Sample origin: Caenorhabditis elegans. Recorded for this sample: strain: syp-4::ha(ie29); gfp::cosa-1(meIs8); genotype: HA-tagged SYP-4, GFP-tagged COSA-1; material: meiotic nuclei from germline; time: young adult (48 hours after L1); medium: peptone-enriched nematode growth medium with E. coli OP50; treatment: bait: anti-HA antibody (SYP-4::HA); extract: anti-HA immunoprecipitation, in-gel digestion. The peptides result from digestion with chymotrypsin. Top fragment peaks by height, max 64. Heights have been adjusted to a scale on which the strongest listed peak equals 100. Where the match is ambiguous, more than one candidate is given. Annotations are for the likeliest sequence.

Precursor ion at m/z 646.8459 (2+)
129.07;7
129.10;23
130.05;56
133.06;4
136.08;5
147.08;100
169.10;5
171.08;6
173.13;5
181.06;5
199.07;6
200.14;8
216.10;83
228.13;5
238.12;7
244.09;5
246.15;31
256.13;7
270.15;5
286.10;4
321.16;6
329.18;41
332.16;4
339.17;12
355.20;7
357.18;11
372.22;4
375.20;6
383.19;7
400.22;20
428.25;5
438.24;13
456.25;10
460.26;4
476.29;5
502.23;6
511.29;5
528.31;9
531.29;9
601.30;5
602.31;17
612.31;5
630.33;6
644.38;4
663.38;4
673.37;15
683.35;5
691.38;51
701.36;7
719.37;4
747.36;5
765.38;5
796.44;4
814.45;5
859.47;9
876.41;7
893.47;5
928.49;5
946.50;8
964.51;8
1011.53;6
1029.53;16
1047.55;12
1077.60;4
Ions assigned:
y1	147.08
y2	246.15
y6	602.31
y7	765.38
y8	893.47
y9	964.51
y10	1077.60
b2	216.10
b3	329.18
b4	400.22
b5	528.31
b6	691.38
b8	859.47
b9	946.50
b10	1047.55
y1-18	129.07
y1-17	130.05
y2-18	228.13
y7-18	747.36
y8-18(2+)	438.24
b2-17	199.07
b4-17	383.19
b5-17	511.29
b6-18	673.37
b9-18	928.49
b10-18	1029.53
a4	372.22
a6	663.38
internal-PA	169.10
internal-AK	200.14
internal-PAS-18	238.12
internal-PAS	256.13
internal-YPA	332.16
internal-PAST	357.18
internal-PASTV	456.25
internal-AKYP	460.26
internal-LAKY	476.29
immonium Y	136.08
Top hit: TNLAKYPASTVQ, 99%
Formula: C57H93N15O19 | From protein: Nucleolar protein 56 (nol-56, Q21276) | Peptide ends: one end was not made by the enzyme | Order taken from the database: T1-N2, P7-A8